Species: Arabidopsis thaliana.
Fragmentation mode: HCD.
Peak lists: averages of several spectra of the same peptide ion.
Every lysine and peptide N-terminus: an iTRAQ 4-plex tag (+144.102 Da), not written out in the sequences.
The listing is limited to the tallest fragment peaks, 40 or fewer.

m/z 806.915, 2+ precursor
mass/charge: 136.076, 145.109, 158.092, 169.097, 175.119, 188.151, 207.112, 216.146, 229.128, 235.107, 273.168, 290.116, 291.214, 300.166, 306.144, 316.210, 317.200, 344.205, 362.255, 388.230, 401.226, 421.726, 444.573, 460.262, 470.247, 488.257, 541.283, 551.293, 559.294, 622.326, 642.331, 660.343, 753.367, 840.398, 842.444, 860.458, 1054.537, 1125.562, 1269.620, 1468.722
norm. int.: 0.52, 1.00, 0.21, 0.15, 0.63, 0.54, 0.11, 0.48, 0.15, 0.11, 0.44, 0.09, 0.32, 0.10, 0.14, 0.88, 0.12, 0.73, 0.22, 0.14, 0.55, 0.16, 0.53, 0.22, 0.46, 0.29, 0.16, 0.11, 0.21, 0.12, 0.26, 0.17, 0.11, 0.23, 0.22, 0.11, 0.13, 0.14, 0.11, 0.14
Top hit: AGAGSATLSMAYAAAR
Confidence: 0.99
Modified residues: only the fixed ones | Formula: C65[13C]3H113N20[15N]O22S | Monoisotopic mass: 1611.8161 Da | From protein: Malate dehydrogenase, chloroplastic (At3g47520, Q9SN86) | Residues: 300-315 | Protein's organism: Arabidopsis thaliana
Explained peaks: y_1 = 175.119, y_4 = 388.230, y_5 = 551.293, y_6 = 622.326, y_7 = 753.367, y_8 = 840.398, y_10 = 1054.537, y_11 = 1125.562, y_13 = 1269.620, b_1 = 216.146, b_2 = 273.168, b_3 = 344.205, b_4 = 401.226, b_5 = 488.257, b_6 = 559.294, b_7 = 660.343, b_9 = 860.458, y_1-NH3 = 158.092, y_2-NH3 = 229.128, y_3-NH3 = 300.166, b_5-H2O = 470.247, b_6-H2O = 541.283, b_7-H2O = 642.331, b_9-H2O = 842.444, a_1 = 188.151, a_3 = 316.210, a_5 = 460.262, int(AY-CO) = 207.112, int(AY) = 235.107, int(SMA) = 290.116, int(AYA) = 306.144, imm. Y = 136.076, whole tag = 145.109